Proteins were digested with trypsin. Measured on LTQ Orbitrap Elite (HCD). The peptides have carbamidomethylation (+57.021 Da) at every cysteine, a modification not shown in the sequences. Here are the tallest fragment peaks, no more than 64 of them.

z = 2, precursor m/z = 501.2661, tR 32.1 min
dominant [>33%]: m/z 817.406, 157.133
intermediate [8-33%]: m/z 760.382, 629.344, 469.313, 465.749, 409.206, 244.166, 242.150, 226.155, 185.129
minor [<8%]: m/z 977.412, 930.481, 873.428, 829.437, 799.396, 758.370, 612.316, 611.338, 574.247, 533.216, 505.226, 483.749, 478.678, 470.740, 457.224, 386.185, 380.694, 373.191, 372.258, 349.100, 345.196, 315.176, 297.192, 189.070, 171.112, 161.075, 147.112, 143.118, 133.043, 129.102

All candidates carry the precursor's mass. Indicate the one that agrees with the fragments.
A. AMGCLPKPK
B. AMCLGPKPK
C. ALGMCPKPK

It is C, ALGMCPKPK.

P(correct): 0.99
Explained peaks:
147.112 → y1
244.166 → y2
372.258 → y3
469.313 → y4
629.344 → y5
315.176 → y5^2
760.382 → y6
380.694 → y6^2
817.406 → y7
409.206 → y7^2
930.481 → y8
465.749 → y8^2
185.129 → b2
242.150 → b3
373.191 → b4
533.216 → b5
758.370 → b7
129.102 → y1-H2O
226.155 → y2-H2O
612.316 → y5-NH3
157.133 → a2
345.196 → a4
505.226 → a5
143.118 → internal LG-CO
161.075 → internal GM-CO
171.112 → internal LG
189.070 → internal GM
349.100 → internal GMC
386.185 → internal CPK
133.043 → immonium C(cam)